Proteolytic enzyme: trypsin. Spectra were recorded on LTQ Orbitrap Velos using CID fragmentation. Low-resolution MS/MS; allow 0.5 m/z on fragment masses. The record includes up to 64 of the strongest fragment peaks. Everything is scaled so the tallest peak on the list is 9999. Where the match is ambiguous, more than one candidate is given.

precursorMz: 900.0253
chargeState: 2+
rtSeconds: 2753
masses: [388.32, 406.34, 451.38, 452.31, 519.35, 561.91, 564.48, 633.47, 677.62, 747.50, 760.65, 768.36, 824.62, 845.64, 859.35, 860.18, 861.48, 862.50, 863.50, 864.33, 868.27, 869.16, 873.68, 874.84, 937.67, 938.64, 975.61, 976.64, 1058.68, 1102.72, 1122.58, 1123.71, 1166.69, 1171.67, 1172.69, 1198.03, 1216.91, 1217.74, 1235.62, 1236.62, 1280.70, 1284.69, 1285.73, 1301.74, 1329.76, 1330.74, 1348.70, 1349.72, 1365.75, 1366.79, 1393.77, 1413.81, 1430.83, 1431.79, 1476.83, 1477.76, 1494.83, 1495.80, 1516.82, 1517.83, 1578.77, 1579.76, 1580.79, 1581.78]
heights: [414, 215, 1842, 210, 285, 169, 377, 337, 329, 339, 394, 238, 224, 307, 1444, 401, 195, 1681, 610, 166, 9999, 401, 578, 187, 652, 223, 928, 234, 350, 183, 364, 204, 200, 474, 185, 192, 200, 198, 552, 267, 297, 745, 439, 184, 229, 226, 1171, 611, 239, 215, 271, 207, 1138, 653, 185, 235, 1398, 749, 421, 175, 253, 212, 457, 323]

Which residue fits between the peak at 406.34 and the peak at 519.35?
Gap: 113.01 | Match: leucine or isoleucine (L/I) | Residue mass: 113.08

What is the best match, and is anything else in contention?
(+304.21)-TLNNDIM(+15.99)LIK(+304.21) (very high, 99%)

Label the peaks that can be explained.
406.34: b1
451.38: y1
452.31: y1 13C
519.35: b2
564.48: y2
633.47: b3
677.62: y3
747.50: b4
824.62: y4
862.50: b5
863.50: b5 13C
937.67: y5
938.64: y5 13C
975.61: b6
976.64: b6 13C
1122.58: b7
1123.71: b7 13C
1166.69: y7
1235.62: b8
1236.62: b8 13C
1280.70: y8
1348.70: b9
1349.72: b9 13C
1393.77: y9